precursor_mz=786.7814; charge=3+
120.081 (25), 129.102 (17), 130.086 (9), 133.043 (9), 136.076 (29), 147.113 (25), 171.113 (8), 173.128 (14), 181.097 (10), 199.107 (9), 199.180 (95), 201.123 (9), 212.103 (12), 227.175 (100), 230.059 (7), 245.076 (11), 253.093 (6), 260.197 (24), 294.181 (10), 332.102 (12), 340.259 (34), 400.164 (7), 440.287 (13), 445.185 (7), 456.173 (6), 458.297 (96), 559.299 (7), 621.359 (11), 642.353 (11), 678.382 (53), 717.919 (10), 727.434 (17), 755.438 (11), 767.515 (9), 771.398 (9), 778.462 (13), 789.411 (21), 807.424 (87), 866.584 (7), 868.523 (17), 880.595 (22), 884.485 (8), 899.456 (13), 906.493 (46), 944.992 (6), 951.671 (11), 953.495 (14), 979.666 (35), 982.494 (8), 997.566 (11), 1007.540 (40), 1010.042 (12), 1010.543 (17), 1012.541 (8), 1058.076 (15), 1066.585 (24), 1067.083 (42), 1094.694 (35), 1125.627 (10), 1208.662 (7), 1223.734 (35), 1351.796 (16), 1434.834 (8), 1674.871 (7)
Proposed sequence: LLLLGRTLVDEQTVEGYPTIK
Assignment confidence: 0.99
Other contenders: none
Modifications: none; Error: +0.7 ppm; Matched intensity: 81%; Backbone bonds with an ion: 16 of 20; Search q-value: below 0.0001; Source protein: Ubiquitin-like protein 4A (LOC113502275, A0A7E5WFU9); Protein positions: 43-63; Species: Trichoplusia ni; Precursor neutral mass: 2357.322 Da
Interpreted peaks: 227.175 b2 | 458.297 y4 | 199.180 a2 | 807.424 y7 | 678.382 y6 | 906.493 y8 | 1067.083 y19^2+ isotope | 1007.540 y9 | 1223.734 b11 | 979.666 b9 | 1094.694 b10 | 340.259 b3 | 136.076 Imm-Y | 147.113 y1 | 260.197 y2 | 1066.585 y19^2+ | 880.595 b8 | 789.411 y7-18 | 1010.543 y18^2+ isotope | 129.102 y1-18 | 1351.796 b12 | 1058.076 y19-17^2+ | 953.495 y17^2+ | 173.128 int(TV-28) | 440.287 y4-18 | 1010.042 y18^2+ | 621.359 y5 | 245.076 int(DE) | 951.671 a9 | 717.919 b13-18^2+ | 181.097 int(PT-18) | 130.086 y1-17 | 199.107 int(PT) | 767.515 b7 | 201.123 int(TV) | 171.113 int(LG) | 1434.834 b13-18 | 1674.871 y15-18 | 559.299 y10-18^2+ | 944.992 y17-17^2+

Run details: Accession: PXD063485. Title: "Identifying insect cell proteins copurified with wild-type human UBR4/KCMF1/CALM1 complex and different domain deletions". Origin (species): Trichoplusia ni. Sample conditions: strain: High Five cells; material: purified recombinant human UBR4/KCMF1/CALM1 complex with copurified insect proteins; extract: HisTrap affinity and size-exclusion purification. Digestion was done with trypsin. Data were collected with HCD fragmentation on Orbitrap Exploris 480.